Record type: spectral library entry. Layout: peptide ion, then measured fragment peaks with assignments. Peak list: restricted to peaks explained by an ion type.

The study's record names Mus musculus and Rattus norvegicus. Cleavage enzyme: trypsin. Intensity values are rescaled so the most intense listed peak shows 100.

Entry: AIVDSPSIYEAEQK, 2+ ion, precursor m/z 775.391
129.102	13	y(1)-H2O
157.134	100	a(2)
185.128	68	b(2)
215.102	11	internal-VD
475.252	25	y(4)
532.763	17	y(9) 2+
767.353	23	y(6)
967.466	16	y(8)
1064.524	60	y(9)
1151.568	22	y(10)
1266.580	25	y(11)
1365.647	20	y(12)
How sure: very high